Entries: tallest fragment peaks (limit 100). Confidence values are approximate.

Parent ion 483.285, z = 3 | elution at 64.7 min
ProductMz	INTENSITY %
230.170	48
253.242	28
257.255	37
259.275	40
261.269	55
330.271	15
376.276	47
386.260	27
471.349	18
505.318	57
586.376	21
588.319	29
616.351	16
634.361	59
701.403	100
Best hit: LK[TMT6plex]DDLEEK[TMT6plex], 0.99
Mods: a TMT 6/10/11-plex tag on K2 and a TMT 6/10/11-plex tag on K8
Formula: C58[13C]8H112N12[15N]2O21
Monoisotopic mass: 1446.8336 Da
Explained intensity: 66%
Bonds covered: 6 of 7
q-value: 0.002
Taxon: Mytilus galloprovincialis
Fragment assignments:
mz,ion
230.170,whole tag
376.276,y1
471.349,b2
505.318,y2
586.376,b3
588.319,internal K[TMT6plex]DD
616.351,y3-H2O
634.361,y3
701.403,b4

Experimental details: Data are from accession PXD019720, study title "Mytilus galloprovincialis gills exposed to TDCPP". Sample organism: Mytilus galloprovincialis. Conditions of this sample: run type: fraction series; material: gills; mixed conditions: control, solvent control (acetone) and TDCPP 10 µg/L at 7 and 28 days; extract: high pH reversed-phase peptide fraction; fraction: fraction 2. Digestion was done with trypsin. The mass spectrometer used for acquisition was LTQ Orbitrap Elite.